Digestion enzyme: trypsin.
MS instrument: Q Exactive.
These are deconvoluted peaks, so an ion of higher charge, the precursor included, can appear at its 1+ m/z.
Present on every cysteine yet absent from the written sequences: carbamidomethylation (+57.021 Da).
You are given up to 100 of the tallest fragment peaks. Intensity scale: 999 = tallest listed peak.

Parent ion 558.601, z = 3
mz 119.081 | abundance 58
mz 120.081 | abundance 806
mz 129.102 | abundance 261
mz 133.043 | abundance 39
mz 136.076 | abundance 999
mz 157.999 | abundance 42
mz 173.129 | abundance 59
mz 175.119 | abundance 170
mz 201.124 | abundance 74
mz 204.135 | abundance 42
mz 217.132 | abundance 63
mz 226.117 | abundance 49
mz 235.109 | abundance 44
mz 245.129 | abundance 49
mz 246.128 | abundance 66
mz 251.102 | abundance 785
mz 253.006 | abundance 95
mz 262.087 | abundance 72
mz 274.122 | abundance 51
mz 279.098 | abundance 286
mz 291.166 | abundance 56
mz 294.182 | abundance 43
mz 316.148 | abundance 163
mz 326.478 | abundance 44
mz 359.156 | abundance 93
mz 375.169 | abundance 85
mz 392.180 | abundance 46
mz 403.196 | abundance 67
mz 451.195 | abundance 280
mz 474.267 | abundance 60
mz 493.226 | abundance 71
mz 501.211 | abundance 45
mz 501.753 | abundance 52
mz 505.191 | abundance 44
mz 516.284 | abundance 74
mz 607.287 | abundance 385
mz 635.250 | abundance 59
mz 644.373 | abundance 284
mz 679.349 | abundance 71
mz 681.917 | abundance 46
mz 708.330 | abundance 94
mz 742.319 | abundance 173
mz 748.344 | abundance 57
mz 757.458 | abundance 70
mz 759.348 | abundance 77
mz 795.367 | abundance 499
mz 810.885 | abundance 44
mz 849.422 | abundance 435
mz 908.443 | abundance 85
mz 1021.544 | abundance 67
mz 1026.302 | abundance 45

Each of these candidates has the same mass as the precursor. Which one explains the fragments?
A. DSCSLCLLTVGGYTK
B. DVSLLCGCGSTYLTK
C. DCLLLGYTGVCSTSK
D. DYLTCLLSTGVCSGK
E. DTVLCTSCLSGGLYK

Choose D, DYLTCLLSTGVCSGK. Totals of matched b and y ions: 0 for A, 0 for B, 0 for C, 11 for D and 1 for E.

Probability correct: 0.99
Assigned peaks: {"129.102": "y1-H2O", "133.043": "C(cam) immonium", "136.076": "Y immonium", "173.129": "LS-CO internal", "201.124": "LS internal", "204.135": "y2", "246.128": "CL-CO internal", "251.102": "a2", "262.087": "TC internal", "274.122": "CL internal", "279.098": "b2", "291.166": "y3", "375.169": "LTC internal", "392.180": "b3", "451.195": "y4", "493.226": "b4", "607.287": "y6", "635.250": "b5-H2O", "708.330": "y7", "748.344": "b6-H2O", "795.367": "y8", "908.443": "y9", "1021.544": "y10"}